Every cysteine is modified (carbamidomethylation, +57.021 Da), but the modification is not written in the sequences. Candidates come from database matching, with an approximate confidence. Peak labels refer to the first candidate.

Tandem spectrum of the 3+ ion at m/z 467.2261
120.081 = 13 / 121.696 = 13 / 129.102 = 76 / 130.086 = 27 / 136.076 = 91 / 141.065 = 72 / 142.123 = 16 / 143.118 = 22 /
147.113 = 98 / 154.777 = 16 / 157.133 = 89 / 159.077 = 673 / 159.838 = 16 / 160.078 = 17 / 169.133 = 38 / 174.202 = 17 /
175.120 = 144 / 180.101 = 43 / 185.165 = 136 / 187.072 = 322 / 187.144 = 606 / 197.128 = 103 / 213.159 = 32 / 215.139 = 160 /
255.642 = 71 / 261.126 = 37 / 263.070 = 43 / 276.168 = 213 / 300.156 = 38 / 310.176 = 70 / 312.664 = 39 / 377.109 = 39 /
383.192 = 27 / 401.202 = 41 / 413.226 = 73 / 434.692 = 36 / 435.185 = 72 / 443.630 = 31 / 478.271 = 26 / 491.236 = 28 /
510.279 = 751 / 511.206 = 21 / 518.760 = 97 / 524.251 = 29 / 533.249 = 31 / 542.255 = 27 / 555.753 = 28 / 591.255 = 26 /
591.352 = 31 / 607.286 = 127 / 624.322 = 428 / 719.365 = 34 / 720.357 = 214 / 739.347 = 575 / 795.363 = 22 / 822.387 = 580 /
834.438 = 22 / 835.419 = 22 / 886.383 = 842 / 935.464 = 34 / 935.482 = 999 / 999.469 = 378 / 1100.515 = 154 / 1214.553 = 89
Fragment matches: y1 = 175.12, y2 = 276.17, y3 = 413.23, y4 = 510.28, y4^2 = 255.64, y5 = 624.32, y5^2 = 312.66, y6 = 739.35, y7 = 886.38, y8 = 999.47, y9 = 1100.52, b2 = 187.07, b3 = 300.16, b4 = 401.20, y7-CH4SO = 822.39, y7-H2O^2 = 434.69, y7-NH3^2 = 435.19, y8-CH4SO = 935.46, y8-H2O^2 = 491.24, b4-H2O = 383.19, a2 = 159.08, internal-LT-CO = 187.14, internal-LT-H2O = 197.13, internal-LT = 215.14, internal-LM(ox) = 261.13, internal-M(ox)D = 263.07
Peptide: DALTLM(ox)DNPHTR (99%)
PTMs: oxidation on M6 | Monoisotopic mass: 1398.6562 Da | Error: +0.2 ppm | Bond coverage: 10 of 11 | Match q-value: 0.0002 | From protein: CDK5RAP3-like protein (LOC113493437, A0A7E5VG05) | Protein positions: 344-355 | Species: Trichoplusia ni | Measured neutral mass: 1398.656 Da | Order not shown by the fragments: D1-A2

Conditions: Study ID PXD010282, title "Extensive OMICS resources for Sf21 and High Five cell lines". Organisms in this study: Spodoptera frugiperda and Trichoplusia ni. The sample: strain: High Five; material: cells; extract: tryptic peptides, high pH reversed-phase prefractionated; method: MaxQuant Andromeda peak list, HCD FTMS. The protease used was trypsin. Processing: isotope clusters collapsed and converted to charge 1; other peaks left as measured.